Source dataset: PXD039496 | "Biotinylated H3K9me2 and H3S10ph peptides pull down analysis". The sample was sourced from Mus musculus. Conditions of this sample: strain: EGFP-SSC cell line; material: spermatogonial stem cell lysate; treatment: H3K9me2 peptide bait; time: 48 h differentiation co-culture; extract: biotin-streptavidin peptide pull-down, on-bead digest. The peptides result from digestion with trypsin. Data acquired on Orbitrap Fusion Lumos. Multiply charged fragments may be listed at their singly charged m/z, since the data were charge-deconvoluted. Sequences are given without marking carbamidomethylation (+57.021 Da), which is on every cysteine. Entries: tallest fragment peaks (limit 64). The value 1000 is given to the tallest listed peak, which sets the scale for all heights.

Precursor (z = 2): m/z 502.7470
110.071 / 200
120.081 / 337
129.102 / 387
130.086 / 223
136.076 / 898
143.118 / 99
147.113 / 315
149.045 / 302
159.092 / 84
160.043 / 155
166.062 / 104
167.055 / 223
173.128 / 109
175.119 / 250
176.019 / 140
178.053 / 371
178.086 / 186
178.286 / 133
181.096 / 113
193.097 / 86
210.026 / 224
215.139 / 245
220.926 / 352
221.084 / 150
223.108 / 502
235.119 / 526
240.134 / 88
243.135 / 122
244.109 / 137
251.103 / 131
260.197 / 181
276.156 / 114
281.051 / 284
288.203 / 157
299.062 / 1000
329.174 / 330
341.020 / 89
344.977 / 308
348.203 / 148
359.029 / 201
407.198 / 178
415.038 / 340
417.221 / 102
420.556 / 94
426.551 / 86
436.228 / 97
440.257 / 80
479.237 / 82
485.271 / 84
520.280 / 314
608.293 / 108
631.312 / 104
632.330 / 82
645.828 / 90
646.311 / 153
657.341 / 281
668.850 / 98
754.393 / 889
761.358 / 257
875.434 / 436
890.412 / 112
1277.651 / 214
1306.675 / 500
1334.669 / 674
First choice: YSPHLMEK
Confidence in the match: high, 99%
Other possibilities: -
Formula: C45H69N11O13S | Theoretical neutral mass: 1003.4797 Da | Precursor mass error: -0.3 ppm | Matched intensity: 32% | Cleavages seen: 6 of 7 | From protein: NF-kappa-B-repressing factor (Nkrf, A0A668KL68) | Residues whose order the peaks leave open: Y1-S2
Annotated peaks:
- 136.08: Imm-Y
- 754.39: y6
- 223.11: a2
- 129.10: y1-H2O
- 329.17: y5++
- 147.11: y1
- 520.28: y4
- 657.34: y5
- 130.09: y1-NH3
- 110.07: Imm-H
- 407.20: y3
- 348.20: internal PHL
- 251.10: b2
- 276.16: y2